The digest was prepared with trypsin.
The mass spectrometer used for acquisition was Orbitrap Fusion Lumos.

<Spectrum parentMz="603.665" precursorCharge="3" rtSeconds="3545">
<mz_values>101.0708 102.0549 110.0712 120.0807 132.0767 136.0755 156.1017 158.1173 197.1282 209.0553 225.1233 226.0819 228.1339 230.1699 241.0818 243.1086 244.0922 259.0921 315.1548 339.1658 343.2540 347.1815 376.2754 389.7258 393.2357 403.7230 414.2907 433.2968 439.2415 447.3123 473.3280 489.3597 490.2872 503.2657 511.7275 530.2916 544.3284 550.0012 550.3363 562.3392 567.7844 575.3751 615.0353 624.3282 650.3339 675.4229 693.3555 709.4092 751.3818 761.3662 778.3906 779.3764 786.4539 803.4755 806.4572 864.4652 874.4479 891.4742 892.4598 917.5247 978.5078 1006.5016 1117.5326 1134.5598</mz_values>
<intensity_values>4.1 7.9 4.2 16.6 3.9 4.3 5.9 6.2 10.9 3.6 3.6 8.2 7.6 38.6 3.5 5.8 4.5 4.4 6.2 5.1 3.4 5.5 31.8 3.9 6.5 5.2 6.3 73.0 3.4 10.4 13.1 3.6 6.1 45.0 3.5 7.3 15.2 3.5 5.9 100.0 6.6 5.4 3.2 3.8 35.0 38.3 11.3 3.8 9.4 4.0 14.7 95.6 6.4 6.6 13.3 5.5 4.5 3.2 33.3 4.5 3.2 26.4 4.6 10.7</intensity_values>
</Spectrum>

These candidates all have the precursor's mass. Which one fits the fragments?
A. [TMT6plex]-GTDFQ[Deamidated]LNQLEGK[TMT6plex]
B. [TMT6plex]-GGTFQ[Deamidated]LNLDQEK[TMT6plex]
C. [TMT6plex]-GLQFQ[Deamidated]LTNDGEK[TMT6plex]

Pick A, [TMT6plex]-GTDFQ[Deamidated]LNQLEGK[TMT6plex]. Matched ions (b and y): 12 for A, 1 for B and 6 for C.

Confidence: firm, 98%
What each peak is: y3 = 562.3392, b5 = 779.3764, y2 = 433.2968, b3 = 503.2657, intact tag = 230.1699, y4 = 675.4229, b4 = 650.3339, b6 = 892.4598, y1 = 376.2754, b7 = 1006.5016, Imm-F = 120.0807, y3-H2O = 544.3284, b8 = 1134.5598, a5 = 751.3818, Imm-E = 102.0549, int. LN = 228.1339, y5 = 803.4755, y5-H2O++ = 393.2357, y5-NH3 = 786.4539, int. NQ = 243.1086, a6 = 864.4652, b8-NH3 = 1117.5326, y6 = 917.5247, b6-H2O = 874.4479, Imm-Q = 101.0708, b5-H2O = 761.3662, a7 = 978.5078